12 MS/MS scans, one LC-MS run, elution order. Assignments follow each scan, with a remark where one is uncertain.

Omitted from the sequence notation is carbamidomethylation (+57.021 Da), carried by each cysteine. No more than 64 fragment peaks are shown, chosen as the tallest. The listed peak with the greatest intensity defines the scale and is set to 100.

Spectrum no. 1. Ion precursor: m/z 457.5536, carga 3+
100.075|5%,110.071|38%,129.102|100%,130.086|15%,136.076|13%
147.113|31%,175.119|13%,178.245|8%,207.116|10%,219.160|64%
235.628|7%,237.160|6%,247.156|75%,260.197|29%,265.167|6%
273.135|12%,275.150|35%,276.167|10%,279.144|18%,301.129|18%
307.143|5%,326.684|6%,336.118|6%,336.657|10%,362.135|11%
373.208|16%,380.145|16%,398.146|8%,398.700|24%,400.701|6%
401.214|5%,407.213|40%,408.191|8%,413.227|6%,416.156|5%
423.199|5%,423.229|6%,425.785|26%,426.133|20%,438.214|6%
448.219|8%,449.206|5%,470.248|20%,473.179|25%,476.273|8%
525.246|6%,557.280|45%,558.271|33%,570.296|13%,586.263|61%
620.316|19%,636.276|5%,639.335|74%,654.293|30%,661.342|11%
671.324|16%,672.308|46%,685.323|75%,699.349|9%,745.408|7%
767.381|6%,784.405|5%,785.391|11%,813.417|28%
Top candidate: HYDGLLN[Deamidated]SGHTR [0.90]
Protein: Protein translocase subunit SecY (secY, A0A0H5B617); Measured neutral mass: 1369.639 Da
Peak identities: 110.071 is H immonium, 136.076 is Y immonium, 175.119 is y1, 207.116 is y3++, 235.628 is y4++, 273.135 is a2, 276.167 is y2, 279.144 is y5++, 301.129 is b2, 336.118 is YDG internal, 336.657 is y6++, 398.146 is b3-H2O, 413.227 is y3, 416.156 is b3, 449.206 is YDGL internal, 470.248 is y4, 473.179 is b4, 557.280 is y5, 558.271 is a5, 586.263 is b5, 654.293 is y6-H2O, 672.308 is y6, 699.349 is b6, 767.381 is y7-H2O, 785.391 is y7

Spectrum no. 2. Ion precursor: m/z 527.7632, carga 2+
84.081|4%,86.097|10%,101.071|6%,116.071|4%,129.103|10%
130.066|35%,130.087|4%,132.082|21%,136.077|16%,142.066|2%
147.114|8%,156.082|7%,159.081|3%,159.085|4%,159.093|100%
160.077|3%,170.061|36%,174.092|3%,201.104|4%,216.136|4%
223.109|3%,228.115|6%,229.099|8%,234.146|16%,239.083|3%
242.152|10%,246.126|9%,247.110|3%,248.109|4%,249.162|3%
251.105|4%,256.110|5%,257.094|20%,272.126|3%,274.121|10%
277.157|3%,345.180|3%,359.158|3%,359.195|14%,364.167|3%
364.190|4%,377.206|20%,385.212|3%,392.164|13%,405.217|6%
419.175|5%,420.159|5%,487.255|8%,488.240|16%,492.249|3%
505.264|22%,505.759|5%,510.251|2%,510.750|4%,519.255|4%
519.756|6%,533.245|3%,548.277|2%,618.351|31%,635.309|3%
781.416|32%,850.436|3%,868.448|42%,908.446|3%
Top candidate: WSYLQE[Methyl]SK [0.90]
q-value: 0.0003; Measured neutral mass: 1053.512 Da
Peak identities: 84.081 is K-NH3 immonium, 86.097 is L/I immonium, 101.071 is Q immonium, 129.103 is y1-H2O, 130.087 is y1-NH3, 136.077 is Y immonium, 147.114 is y1, 159.093 is W immonium, 216.136 is y2-H2O, 223.109 is SY-CO internal, 234.146 is y2, 242.152 is LQ internal, 246.126 is a2, 249.162 is YL-CO internal, 251.105 is SY internal, 256.110 is b2-H2O, 272.126 is QE[Methyl] internal, 274.121 is b2, 277.157 is YL internal, 359.158 is QE[Methyl]S internal, 359.195 is y3-H2O, 364.190 is SYL internal, 377.206 is y3, 385.212 is LQE[Methyl] internal, 405.217 is YLQ internal, 419.175 is b3-H2O, 487.255 is y4-H2O, 488.240 is y4-NH3, 492.249 is SYLQ internal, 505.264 is y4, 519.255 is prec-NH3++, 548.277 is YLQE[Methyl] internal, 618.351 is y5, 781.416 is y6, 850.436 is y7-H2O, 868.448 is y7

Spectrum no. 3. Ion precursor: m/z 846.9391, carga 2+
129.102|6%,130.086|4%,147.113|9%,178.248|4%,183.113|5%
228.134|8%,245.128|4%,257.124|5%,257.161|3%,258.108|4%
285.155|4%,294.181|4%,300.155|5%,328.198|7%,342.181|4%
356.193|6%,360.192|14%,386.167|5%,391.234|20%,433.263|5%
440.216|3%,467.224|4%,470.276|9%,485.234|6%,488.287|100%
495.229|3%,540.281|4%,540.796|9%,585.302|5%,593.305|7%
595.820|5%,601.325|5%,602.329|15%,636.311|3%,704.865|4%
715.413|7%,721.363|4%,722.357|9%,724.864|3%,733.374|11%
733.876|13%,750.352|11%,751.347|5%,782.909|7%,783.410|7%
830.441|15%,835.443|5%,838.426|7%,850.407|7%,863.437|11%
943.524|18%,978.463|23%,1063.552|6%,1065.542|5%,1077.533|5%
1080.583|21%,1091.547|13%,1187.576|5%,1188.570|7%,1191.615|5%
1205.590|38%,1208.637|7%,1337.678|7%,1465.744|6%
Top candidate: GAVGAEQHLDINPPFK [0.99]
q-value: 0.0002; Measured neutral mass: 1691.864 Da
Peak identities: 129.102 is y1-H2O, 130.086 is y1-NH3, 147.113 is y1, 228.134 is b3, 245.128 is PF internal, 257.161 is a4, 258.108 is EQ internal, 285.155 is b4, 294.181 is y2, 328.198 is a5, 342.181 is PPF internal, 356.193 is b5, 386.167 is GAEQ internal, 391.234 is y3, 440.216 is DINP internal, 467.224 is b6-H2O, 470.276 is y4-H2O, 485.234 is b6, 488.287 is y4, 540.796 is y9++, 585.302 is y5-NH3, 595.820 is y10-H2O++, 602.329 is y5, 704.865 is y12++, 715.413 is y6, 722.357 is a8, 724.864 is y13-NH3++, 733.374 is y13++, 733.876 is y13++ iso1, 750.352 is b8, 782.909 is y14++, 783.410 is y14++ iso1, 830.441 is y7, 835.443 is a9, 838.426 is prec-NH3++, 863.437 is b9, 943.524 is y8, 978.463 is b10, 1063.552 is y9-NH3, 1080.583 is y9, 1091.547 is b11, 1187.576 is b12-H2O, 1188.570 is b12-NH3, 1191.615 is y10-NH3, 1205.590 is b12, 1208.637 is y10, 1337.678 is y11, 1465.744 is y13

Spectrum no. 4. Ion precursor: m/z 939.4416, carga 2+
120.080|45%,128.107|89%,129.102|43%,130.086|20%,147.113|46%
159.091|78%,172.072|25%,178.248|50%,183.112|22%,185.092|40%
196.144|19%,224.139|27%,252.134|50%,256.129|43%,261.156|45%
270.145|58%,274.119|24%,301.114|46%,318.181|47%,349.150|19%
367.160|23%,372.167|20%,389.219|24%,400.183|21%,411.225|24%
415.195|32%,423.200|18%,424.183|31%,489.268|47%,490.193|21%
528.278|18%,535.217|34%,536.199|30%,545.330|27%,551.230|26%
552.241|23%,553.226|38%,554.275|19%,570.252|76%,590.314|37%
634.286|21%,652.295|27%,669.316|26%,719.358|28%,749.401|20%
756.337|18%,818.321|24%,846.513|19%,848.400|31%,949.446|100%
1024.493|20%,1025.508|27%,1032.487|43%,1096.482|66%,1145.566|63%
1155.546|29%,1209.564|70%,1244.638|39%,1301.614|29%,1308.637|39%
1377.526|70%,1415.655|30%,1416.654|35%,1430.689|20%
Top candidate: no reliable match
Measured neutral mass: 1876.869 Da

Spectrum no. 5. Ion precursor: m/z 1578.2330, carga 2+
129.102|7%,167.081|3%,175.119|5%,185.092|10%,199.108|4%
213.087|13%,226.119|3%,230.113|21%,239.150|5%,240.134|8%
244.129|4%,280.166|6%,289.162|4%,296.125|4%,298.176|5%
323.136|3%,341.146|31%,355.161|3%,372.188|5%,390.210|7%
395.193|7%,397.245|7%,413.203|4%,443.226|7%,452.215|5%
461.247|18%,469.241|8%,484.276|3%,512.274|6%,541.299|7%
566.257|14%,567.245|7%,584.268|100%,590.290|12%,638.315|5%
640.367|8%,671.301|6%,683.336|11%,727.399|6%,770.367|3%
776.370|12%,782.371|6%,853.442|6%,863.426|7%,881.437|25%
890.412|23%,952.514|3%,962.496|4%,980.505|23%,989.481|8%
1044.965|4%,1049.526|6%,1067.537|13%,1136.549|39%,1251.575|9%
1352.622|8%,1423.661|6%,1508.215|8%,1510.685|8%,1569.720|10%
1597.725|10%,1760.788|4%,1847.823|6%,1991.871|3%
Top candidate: [Delta:H(2)C(2)]-DAQKDPTVVSPGSSYSSATDFVNWEATNR [0.90]
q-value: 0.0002; Measured neutral mass: 3154.451 Da
Peak identities: 175.119 is y1, 185.092 is a2, 199.108 is PT internal, 213.087 is b2, 244.129 is KD internal, 280.166 is PTV-H2O internal, 289.162 is y2, 298.176 is PTV internal, 323.136 is b3-H2O, 341.146 is b3, 372.188 is QKD internal, 390.210 is y3, 397.245 is PTVV internal, 413.203 is DPTV internal, 443.226 is AQKD internal, 452.215 is b4-NH3, 461.247 is y4, 469.241 is b4, 484.276 is PTVVS internal, 566.257 is b5-H2O, 567.245 is b5-NH3, 584.268 is b5, 590.290 is y5, 776.370 is y6, 782.371 is b7, 853.442 is a8, 863.426 is b8-H2O, 881.437 is b8, 890.412 is y7, 952.514 is a9, 962.496 is b9-H2O, 980.505 is b9, 989.481 is y8, 1044.965 is y19++, 1049.526 is b10-H2O, 1067.537 is b10, 1136.549 is y9, 1251.575 is y10, 1352.622 is y11, 1423.661 is y12, 1510.685 is y13, 1569.720 is prec-NH3++, 1597.725 is y14, 1760.788 is y15, 1847.823 is y16, 1991.871 is y18

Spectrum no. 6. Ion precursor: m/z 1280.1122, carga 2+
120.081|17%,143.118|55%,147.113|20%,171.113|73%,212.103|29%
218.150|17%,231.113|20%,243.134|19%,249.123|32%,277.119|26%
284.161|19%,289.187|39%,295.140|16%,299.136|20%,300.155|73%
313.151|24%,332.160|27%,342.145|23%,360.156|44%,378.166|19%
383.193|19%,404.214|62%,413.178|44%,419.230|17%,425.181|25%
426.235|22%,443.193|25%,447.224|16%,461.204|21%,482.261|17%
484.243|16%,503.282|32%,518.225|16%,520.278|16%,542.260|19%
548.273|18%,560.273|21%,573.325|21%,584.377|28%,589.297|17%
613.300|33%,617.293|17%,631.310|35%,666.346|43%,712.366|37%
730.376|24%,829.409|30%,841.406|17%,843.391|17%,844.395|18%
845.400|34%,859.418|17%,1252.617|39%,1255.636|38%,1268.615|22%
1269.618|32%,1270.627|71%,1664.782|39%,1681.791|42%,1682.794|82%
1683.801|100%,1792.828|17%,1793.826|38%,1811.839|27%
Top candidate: GIEFTTVEPNSNP[Oxidation]NTLYYVDAAK [0.70]
Measured neutral mass: 2558.210 Da
Peak identities: 120.081 is F immonium, 143.118 is a2, 147.113 is y1, 171.113 is b2, 212.103 is PN internal, 218.150 is y2, 231.113 is FT-H2O internal, 243.134 is IE internal, 249.123 is FT internal, 277.119 is EF internal, 289.187 is y3, 299.136 is PNS internal, 300.155 is b3, 360.156 is EFT-H2O internal, 378.166 is EFT internal, 404.214 is y4, 413.178 is PNSN internal, 419.230 is a4, 447.224 is b4, 503.282 is y5, 520.278 is a5, 548.273 is b5, 631.310 is b6-H2O, 666.346 is y6, 730.376 is b7-H2O, 829.409 is y7, 859.418 is b8-H2O, 1252.617 is y11-H2O, 1270.627 is y11, 1664.782 is y15-H2O, 1682.794 is y15, 1683.801 is y15 iso1, 1793.826 is y16-H2O, 1811.839 is y16

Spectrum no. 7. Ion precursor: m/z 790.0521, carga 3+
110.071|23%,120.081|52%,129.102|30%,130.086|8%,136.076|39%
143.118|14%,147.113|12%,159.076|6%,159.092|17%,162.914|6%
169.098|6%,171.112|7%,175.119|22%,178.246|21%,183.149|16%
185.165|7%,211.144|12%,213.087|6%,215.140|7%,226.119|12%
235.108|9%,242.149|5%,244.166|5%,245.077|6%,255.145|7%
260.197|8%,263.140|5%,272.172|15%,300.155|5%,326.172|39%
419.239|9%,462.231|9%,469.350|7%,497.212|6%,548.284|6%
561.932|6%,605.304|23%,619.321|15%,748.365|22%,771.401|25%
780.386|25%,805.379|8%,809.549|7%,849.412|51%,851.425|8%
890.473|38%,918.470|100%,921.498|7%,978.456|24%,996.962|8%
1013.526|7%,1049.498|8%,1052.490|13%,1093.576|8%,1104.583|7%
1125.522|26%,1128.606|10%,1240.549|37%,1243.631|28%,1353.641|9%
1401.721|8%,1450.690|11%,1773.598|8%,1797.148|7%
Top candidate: IVRDETGFPLDFETE[Methyl]GEFPR [0.80]; or IVRDETGFPLDFETEGE[Methyl]FPR [0.05]
The doubt is over which residue is modified.
Measured neutral mass: 2367.134 Da
Peak identities for the leading candidate: 120.081 is F immonium, 159.076 is TG internal, 175.119 is y1, 183.149 is PL-CO internal, 185.165 is a2, 211.144 is PL internal, 245.077 is DE internal, 255.145 is y2-NH3, 272.172 is y2, 326.172 is PLD internal, 419.239 is y3, 548.284 is y4, 605.304 is y5, 748.365 is y6, 771.401 is b7, 849.412 is y7, 890.473 is a8, 918.470 is b8, 978.456 is y8, 1125.522 is y9, 1128.606 is b10, 1240.549 is y10, 1243.631 is b11, 1353.641 is y11, 1450.690 is y12

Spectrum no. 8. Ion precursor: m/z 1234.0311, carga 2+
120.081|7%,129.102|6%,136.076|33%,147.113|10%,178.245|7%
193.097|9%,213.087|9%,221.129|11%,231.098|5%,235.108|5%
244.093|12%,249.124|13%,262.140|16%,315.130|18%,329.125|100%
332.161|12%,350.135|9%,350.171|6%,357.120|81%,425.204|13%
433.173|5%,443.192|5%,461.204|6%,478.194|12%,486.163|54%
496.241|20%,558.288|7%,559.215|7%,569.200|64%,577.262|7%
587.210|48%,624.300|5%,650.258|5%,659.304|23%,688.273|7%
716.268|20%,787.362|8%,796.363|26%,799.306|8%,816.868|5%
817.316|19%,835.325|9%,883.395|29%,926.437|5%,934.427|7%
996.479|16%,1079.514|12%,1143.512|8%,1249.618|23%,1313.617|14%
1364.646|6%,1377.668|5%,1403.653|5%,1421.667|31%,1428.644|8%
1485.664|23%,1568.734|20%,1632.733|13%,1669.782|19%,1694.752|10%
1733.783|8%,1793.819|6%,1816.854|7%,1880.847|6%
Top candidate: GGGYETFTFGDGLM[Oxidation]LSHYAYDK with a sodium ion in place of a proton (+21.982 Da) (unlocalised) [0.90]
Measured neutral mass: 2466.048 Da
Peak identities: 120.081 is F immonium, 129.102 is y1-H2O, 136.076 is Y immonium, 147.113 is y1, 221.129 is TF-CO internal, 235.108 is YA internal, 249.124 is TF internal, 262.140 is y2, 332.161 is TFT-H2O internal, 350.135 is AYD internal, 350.171 is TFT internal, 425.204 is y3, 433.173 is DGLM[Oxidation] internal, 486.163 is b5, 496.241 is y4, 559.215 is a6, 569.200 is b6-H2O, 587.210 is b6, 659.304 is y5, 716.268 is b7-H2O, 796.363 is y6, 816.868 is y14++, 817.316 is b8-H2O, 835.325 is b8, 883.395 is y7, 996.479 is y8, 1079.514 is y9-CH4SO, 1143.512 is y9, 1249.618 is y11-CH4SO, 1313.617 is y11, 1364.646 is y12-CH4SO, 1421.667 is y13-CH4SO, 1428.644 is y12, 1485.664 is y13, 1568.734 is y14-CH4SO, 1632.733 is y14, 1669.782 is y15-CH4SO, 1733.783 is y15, 1816.854 is y16-CH4SO, 1880.847 is y16

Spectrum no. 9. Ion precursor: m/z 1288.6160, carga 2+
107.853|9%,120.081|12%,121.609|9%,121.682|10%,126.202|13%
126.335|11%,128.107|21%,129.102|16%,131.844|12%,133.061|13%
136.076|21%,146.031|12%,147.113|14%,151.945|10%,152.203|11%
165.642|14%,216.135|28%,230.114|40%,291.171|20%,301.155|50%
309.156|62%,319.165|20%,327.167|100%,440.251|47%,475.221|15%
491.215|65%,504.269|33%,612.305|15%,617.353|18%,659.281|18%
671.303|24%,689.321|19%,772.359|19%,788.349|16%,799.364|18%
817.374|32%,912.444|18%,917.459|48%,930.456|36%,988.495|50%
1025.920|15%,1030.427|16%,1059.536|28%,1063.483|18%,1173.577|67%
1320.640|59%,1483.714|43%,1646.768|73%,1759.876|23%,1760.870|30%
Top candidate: [Acetyl]-IYGDPTQIYYFNAAGNEIDEIK [0.80]
Measured neutral mass: 2575.217 Da
Peak identities: 120.081 is F immonium, 128.107 is a1, 129.102 is y1-H2O, 136.076 is Y immonium, 147.113 is y1, 230.114 is TQ internal, 291.171 is a2, 301.155 is b2-H2O, 309.156 is PTQ-H2O internal, 319.165 is b2, 327.167 is PTQ internal, 440.251 is PTQI internal, 491.215 is b4, 504.269 is y4, 617.353 is y5, 671.303 is b6-H2O, 689.321 is b6, 799.364 is b7-H2O, 817.374 is b7, 912.444 is b8-H2O, 917.459 is y8, 930.456 is b8, 988.495 is y9, 1059.536 is y10, 1173.577 is y11, 1320.640 is y12, 1483.714 is y13, 1646.768 is y14, 1759.876 is y15, 1760.870 is y15 iso1

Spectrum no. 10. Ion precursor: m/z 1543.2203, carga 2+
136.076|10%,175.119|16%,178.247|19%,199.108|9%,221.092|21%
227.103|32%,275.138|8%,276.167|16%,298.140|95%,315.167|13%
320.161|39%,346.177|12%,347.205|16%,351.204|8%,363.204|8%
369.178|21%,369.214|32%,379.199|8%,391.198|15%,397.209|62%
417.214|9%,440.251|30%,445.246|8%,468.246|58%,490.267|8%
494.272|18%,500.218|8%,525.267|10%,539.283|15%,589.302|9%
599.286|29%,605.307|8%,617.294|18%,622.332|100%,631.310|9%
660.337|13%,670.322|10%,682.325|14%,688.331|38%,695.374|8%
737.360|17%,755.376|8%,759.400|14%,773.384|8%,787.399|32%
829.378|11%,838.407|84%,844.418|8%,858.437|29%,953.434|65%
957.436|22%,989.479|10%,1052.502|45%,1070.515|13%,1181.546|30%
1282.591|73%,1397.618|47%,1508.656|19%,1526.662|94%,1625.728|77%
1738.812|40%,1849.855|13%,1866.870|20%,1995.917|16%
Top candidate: YGLAPE[Methyl]AAAMTEQLVEDTEVDTDQFATR [0.25]
Measured neutral mass: 3084.426 Da
Peak identities: 136.076 is Y immonium, 175.119 is y1, 221.092 is b2, 276.167 is y2, 320.161 is FAT internal, 347.205 is y3, 494.272 is y4, 605.307 is y5-NH3, 622.332 is y5, 737.360 is y6, 759.400 is a8, 787.399 is b8, 838.407 is y7, 858.437 is b9, 953.434 is y8, 989.479 is b10, 1052.502 is y9, 1181.546 is y10, 1282.591 is y11, 1397.618 is y12, 1508.656 is y13-H2O, 1526.662 is y13, 1625.728 is y14, 1738.812 is y15, 1849.855 is y16-NH3, 1866.870 is y16, 1995.917 is y17

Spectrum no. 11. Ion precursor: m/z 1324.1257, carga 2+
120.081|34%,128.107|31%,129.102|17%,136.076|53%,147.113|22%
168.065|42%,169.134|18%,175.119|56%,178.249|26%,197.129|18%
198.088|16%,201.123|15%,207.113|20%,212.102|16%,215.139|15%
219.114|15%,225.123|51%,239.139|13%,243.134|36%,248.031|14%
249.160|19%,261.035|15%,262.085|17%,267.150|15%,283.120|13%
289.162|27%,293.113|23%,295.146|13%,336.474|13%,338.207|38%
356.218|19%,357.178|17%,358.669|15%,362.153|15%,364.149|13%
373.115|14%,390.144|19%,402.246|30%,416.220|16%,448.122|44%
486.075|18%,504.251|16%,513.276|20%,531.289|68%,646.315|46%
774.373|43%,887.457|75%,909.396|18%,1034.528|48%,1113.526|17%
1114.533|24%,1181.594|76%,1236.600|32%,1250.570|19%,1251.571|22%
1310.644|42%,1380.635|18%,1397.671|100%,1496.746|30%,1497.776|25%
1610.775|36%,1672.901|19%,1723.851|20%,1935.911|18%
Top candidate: [Acetyl]-LSLYENM[Oxidation]QNVSEFFLQDELNR [0.70]
Measured neutral mass: 2646.237 Da
Peak identities: 120.081 is F immonium, 128.107 is a1, 136.076 is Y immonium, 175.119 is y1, 201.123 is SL internal, 215.139 is a2, 225.123 is b2-H2O, 243.134 is b2, 262.085 is NM[Oxidation] internal, 267.150 is FF-CO internal, 289.162 is y2, 293.113 is YE internal, 295.146 is FF internal, 338.207 is b3-H2O, 356.218 is b3, 357.178 is LQD internal, 364.149 is SEF internal, 390.144 is NM[Oxidation]Q internal, 402.246 is y3, 513.276 is y4-H2O, 531.289 is y4, 646.315 is y5, 774.373 is y6, 887.457 is y7, 909.396 is b7, 1034.528 is y8, 1181.594 is y9, 1250.570 is b10, 1251.571 is b10 iso1, 1310.644 is y10, 1380.635 is y11-NH3, 1397.671 is y11, 1496.746 is y12, 1610.775 is y13, 1935.911 is y16-CH4SO

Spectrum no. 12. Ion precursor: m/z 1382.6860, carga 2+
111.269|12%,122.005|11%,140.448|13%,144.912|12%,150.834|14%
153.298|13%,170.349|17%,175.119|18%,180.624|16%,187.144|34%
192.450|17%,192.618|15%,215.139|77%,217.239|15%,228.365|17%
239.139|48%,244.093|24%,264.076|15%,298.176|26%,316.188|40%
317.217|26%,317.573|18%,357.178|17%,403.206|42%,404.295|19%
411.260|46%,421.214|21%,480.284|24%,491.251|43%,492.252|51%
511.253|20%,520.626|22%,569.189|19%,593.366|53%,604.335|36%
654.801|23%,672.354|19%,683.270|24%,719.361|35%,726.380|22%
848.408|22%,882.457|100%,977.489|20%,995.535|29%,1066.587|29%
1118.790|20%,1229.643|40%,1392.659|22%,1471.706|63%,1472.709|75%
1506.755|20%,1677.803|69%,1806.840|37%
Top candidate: TLTLQDAMIEGDIMYAISSDIYGLK via the M+3 peak [0.80]; or TLTLQ[Deamidated]DAMIEGDIMYAISSDIYGLK via the M+2 peak [0.10]
Either deamidation, or the instrument picked a heavier isotope.
Protein: Peptidase (D2S45_08775, A0A425VMX0); Measured neutral mass: 2763.357 Da (M+3 peak)
Peak identities for the leading candidate: 187.144 is a2, 215.139 is b2, 244.093 is QD internal, 298.176 is b3-H2O, 316.188 is b3, 317.217 is y3, 357.178 is LQD internal, 411.260 is b4-H2O, 480.284 is y4, 593.366 is y5, 672.354 is b6, 726.380 is b7-NH3, 882.457 is y8, 995.535 is y9, 1066.587 is y10, 1229.643 is y11, 1677.803 is b15-H2O

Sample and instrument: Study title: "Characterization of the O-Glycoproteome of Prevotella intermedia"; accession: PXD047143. Sample species: Prevotella intermedia ATCC 25611 = DSM 20706. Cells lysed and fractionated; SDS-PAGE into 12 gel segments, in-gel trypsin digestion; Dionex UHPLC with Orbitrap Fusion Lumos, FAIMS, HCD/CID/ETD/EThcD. Recorded for this sample: strain: ATCC 25611. Protease for the digest: trypsin. Measured on Orbitrap Fusion Lumos.